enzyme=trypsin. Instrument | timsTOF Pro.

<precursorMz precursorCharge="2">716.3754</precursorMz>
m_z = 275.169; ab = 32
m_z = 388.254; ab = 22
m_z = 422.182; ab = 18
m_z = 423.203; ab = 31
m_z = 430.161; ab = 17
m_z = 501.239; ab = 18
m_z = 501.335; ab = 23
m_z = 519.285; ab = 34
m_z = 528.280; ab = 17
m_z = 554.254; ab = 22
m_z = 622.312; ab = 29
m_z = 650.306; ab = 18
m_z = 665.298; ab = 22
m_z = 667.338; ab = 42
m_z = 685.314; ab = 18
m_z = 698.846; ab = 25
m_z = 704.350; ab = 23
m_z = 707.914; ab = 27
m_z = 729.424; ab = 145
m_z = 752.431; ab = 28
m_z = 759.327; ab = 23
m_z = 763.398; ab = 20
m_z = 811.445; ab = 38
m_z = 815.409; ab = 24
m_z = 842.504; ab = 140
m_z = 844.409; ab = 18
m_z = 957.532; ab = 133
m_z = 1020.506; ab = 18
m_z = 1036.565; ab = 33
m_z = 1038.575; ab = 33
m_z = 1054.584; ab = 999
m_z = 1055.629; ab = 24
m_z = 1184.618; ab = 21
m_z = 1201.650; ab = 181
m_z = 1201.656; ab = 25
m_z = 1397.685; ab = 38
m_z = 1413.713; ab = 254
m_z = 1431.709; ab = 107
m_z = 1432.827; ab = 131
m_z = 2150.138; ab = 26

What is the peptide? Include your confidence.
ETFPDINNLLQK (0.99)

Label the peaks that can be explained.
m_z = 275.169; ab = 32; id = y2
m_z = 388.254; ab = 22; id = y3
m_z = 422.182; ab = 18; id = ?
m_z = 423.203; ab = 31; id = ?
m_z = 430.161; ab = 17; id = ?
m_z = 501.239; ab = 18; id = ?
m_z = 501.335; ab = 23; id = y4
m_z = 519.285; ab = 34; id = y9-NH3^2
m_z = 528.280; ab = 17; id = ?
m_z = 554.254; ab = 22; id = internal PDINN
m_z = 622.312; ab = 29; id = ?
m_z = 650.306; ab = 18; id = ?
m_z = 665.298; ab = 22; id = ?
m_z = 667.338; ab = 42; id = internal PDINNL
m_z = 685.314; ab = 18; id = b6-H2O
m_z = 698.846; ab = 25; id = ?
m_z = 704.350; ab = 23; id = ?
m_z = 707.914; ab = 27; id = ?
m_z = 729.424; ab = 145; id = y6
m_z = 752.431; ab = 28; id = ?
m_z = 759.327; ab = 23; id = ?
m_z = 763.398; ab = 20; id = ?
m_z = 811.445; ab = 38; id = ?
m_z = 815.409; ab = 24; id = ?
m_z = 842.504; ab = 140; id = y7
m_z = 844.409; ab = 18; id = ?
m_z = 957.532; ab = 133; id = y8
m_z = 1020.506; ab = 18; id = ?
m_z = 1036.565; ab = 33; id = y9-H2O
m_z = 1038.575; ab = 33; id = ?
m_z = 1054.584; ab = 999; id = y9
m_z = 1055.629; ab = 24; id = ?
m_z = 1184.618; ab = 21; id = y10-NH3
m_z = 1201.650; ab = 181; id = ?
m_z = 1201.656; ab = 25; id = y10
m_z = 1397.685; ab = 38; id = ?
m_z = 1413.713; ab = 254; id = ?
m_z = 1431.709; ab = 107; id = ?
m_z = 1432.827; ab = 131; id = ?
m_z = 2150.138; ab = 26; id = ?

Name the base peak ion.
m/z 1054.584 corresponds to y9, i.e. the last 9 residues (PDINNLLQK), charge 1+.

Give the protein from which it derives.
Complement component C3-3 (Q98977, Oncorhynchus mykiss), residues 262 to 273.

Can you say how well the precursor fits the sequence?
With a calculated m/z of 716.3775, the error comes to -3.0 ppm.